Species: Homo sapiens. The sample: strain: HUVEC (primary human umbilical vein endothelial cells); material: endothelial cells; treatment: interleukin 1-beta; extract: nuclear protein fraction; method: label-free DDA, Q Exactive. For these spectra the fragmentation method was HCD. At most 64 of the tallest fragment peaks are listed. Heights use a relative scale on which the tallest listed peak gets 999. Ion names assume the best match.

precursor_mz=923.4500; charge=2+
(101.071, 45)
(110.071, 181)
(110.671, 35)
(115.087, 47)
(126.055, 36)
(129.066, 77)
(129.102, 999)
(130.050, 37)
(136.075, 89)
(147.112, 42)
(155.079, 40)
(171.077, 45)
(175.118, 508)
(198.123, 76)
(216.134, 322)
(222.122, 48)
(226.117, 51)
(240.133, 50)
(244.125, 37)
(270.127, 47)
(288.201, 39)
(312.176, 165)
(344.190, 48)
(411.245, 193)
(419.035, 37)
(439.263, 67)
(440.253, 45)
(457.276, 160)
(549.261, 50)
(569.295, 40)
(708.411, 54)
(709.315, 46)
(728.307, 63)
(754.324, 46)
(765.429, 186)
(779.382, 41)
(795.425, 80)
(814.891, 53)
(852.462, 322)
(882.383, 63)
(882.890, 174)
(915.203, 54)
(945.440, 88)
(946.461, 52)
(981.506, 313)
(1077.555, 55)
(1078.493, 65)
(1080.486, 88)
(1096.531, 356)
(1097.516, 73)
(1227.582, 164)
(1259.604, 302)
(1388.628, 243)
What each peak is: y1 175.118, y2 312.176, y3 411.245, y6 708.411, y7 765.429, y8 852.462, y9 981.506, y10 1096.531, y11 1259.604, y12 1388.628, b4 457.276, b9 1080.486, b4-H2O 439.263, b4-NH3 440.253, b5-NH3 569.295, b13-NH3++ 709.315, internal GP 155.079, internal SK-H2O 198.123, internal SK 216.134, internal SKQ 344.190, internal KQEY 549.261, imm. Q 101.071, imm. H 110.071, imm. Y 136.075
What it could be:
1. ISKQEYDESGPSIVHR picked at isotope +1 (confidence 85%)
2. something unlisted (confidence 15%)
Modifications: none; Theoretical neutral mass: 1843.9064 Da; Explained intensity: 59%; Backbone bonds with an ion: 10 of 15